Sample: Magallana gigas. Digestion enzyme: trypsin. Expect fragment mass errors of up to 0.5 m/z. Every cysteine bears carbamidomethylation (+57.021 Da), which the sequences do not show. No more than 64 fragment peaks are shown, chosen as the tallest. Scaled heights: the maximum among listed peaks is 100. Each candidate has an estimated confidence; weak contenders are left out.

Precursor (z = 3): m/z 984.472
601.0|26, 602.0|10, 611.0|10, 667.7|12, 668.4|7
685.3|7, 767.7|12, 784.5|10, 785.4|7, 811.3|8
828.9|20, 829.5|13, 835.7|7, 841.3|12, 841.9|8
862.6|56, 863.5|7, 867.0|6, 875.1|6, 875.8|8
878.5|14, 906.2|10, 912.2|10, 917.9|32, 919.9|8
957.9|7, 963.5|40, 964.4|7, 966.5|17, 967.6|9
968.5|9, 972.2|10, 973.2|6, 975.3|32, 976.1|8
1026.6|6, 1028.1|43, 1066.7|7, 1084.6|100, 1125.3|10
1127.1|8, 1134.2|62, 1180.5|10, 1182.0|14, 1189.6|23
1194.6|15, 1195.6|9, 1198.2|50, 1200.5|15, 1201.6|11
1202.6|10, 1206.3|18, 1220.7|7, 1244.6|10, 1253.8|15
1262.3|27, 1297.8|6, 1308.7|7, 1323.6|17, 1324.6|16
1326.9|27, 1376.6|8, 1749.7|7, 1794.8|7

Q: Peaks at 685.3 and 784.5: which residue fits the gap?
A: Observed 99.2, residue mass 99.1, matched to valine (V).

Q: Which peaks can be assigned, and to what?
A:
m/z 1220.7: y(10)
m/z 611.0: y(10)^2+
m/z 667.7: y(11)^2+ +N
m/z 841.3: y(14)^2+ +FAE
m/z 963.5: y(16)^2+ +DE
m/z 1028.1: y(17)^2+ +E
m/z 1084.6: y(18)^2+ +L
m/z 1134.2: y(19)^2+ +V
m/z 1198.2: y(20)^2+ +Q
m/z 1262.3: y(21)^2+ +Q
m/z 1326.9: y(22)^2+ +E
m/z 1376.6: y(23)^2+ +V
m/z 917.9: y(23)^3+
m/z 685.3: b(6)
m/z 784.5: b(7) +V
m/z 1026.6: b(9) +LE
m/z 1200.5: b(21)^2+
m/z 906.2: y(15)^2+ or b(16)-18^2+

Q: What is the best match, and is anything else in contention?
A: AEVEQQVLEDEFAENPLSSFHTLYR
ID confidence: secure
Could also be: n/a